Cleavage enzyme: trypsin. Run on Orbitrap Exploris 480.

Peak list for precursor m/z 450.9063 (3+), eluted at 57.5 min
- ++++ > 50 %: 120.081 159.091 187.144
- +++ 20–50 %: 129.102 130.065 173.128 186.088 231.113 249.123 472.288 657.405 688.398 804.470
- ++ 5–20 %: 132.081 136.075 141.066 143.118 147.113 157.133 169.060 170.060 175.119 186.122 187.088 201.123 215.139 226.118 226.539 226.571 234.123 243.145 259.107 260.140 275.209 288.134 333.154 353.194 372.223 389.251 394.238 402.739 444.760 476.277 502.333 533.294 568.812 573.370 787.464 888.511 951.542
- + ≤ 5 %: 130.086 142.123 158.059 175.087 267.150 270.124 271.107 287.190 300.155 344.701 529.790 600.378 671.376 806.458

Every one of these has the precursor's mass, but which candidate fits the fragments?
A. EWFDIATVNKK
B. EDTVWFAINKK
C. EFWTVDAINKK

Choose C, EFWTVDAINKK.

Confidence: 99%
Assigned peaks:
ion	m/z
imm(F)	120.081
y1-H2O	129.102
y1-NH3	130.086
y1	147.113
imm(W)	159.091
a2	249.123
b2-H2O	259.107
y2	275.209
y5^2	287.190
internal-DAI	300.155
y6^2	344.701
y3-NH3	372.223
y3	389.251
y7^2	394.238
y8^2	444.760
y4	502.333
y5	573.370
y6-NH3	671.376
y6	688.398
y7	787.464
y8	888.511